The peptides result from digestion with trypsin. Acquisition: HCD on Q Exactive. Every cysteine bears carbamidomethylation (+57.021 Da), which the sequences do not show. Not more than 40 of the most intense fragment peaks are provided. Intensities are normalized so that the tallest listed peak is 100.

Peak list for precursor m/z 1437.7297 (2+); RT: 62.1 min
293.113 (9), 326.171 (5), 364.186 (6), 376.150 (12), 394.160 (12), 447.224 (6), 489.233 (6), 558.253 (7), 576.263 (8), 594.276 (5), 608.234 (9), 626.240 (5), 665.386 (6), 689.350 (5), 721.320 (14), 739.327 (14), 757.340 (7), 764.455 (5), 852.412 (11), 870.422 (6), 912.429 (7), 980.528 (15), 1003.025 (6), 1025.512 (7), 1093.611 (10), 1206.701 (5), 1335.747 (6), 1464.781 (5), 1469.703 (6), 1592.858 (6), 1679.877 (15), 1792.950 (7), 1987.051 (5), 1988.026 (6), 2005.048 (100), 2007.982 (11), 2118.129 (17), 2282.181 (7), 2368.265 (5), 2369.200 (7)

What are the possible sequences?
YETLSYLPDLSQEQ(+0.98)LLSEVEYLLK (confidence 0.98)

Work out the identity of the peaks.
665.386 y5
764.455 y6
980.528 y8
1093.611 y9
1206.701 y10
1335.747 y11
1464.781 y12
1592.858 y13
1679.877 y14
1792.950 y15
2005.048 y17
1003.025 y17++
2118.129 y18
293.113 b2
394.160 b3
594.276 b5
757.340 b6
870.422 b7
1988.026 y17-NH3
376.150 b3-H2O
489.233 b4-H2O
576.263 b5-H2O
739.327 b6-H2O
852.412 b7-H2O
326.171 internal LPD
364.186 internal LSY

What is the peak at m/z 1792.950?
At m/z 1792.950 the ion is y15, which denotes the last 15 residues (LSQEQLLSEVEYLLK), charge 1+.

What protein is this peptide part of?
Ribulose bisphosphate carboxylase small subunit, chloroplastic 1 (RBCS1, P69250, Nicotiana sylvestris), residues 69 to 92; number of other genes with the same peptide: 2.